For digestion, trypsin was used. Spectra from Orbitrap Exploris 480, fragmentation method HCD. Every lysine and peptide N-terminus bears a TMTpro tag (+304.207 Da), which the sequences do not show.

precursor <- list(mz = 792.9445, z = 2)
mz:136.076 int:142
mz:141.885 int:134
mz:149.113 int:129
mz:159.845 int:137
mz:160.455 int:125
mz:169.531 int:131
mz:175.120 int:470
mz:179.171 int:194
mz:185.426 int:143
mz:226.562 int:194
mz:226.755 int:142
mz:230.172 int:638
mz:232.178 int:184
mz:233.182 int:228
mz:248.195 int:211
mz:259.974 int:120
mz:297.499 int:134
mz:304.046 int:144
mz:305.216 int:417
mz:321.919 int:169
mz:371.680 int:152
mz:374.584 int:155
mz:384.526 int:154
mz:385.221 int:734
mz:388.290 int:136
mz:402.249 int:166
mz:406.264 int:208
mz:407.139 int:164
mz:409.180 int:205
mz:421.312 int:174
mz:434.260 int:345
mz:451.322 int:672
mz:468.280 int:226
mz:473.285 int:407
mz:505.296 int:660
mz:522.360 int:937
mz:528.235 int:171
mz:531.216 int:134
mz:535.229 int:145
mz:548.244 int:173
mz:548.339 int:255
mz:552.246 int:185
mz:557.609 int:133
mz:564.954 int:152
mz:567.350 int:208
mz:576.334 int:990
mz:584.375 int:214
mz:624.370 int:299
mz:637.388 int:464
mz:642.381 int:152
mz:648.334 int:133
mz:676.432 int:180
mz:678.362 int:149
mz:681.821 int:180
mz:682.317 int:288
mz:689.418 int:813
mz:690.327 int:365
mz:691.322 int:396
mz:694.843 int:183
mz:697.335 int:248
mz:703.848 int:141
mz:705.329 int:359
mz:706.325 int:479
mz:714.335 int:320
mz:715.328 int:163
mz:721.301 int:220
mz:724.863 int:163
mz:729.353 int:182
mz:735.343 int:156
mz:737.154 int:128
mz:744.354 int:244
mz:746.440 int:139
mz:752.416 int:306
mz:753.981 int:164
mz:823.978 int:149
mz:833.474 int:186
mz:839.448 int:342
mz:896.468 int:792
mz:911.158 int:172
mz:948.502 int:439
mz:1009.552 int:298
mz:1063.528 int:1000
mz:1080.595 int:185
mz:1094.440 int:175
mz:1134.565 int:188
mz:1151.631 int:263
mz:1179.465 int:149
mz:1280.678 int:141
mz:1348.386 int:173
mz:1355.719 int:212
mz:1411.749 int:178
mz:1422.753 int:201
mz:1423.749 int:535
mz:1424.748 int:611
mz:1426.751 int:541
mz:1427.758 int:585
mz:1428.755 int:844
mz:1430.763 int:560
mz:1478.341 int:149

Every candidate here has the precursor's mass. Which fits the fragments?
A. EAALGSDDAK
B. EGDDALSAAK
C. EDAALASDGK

A. Tally of matched b and y ions: 18 for A, 6 for B and 4 for C.

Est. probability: 99%
Peak assignments:
305.216  whole tag
406.264  a1
434.260  b1
451.322  y1
505.296  b2
522.360  y2
548.339  a3
576.334  b3
637.388  y3
689.418  b4
746.440  b5
752.416  y4
833.474  b6
839.448  y5
896.468  y6
948.502  b7
1009.552  y7
1063.528  b8
1080.595  y8
1134.565  b9
1151.631  y9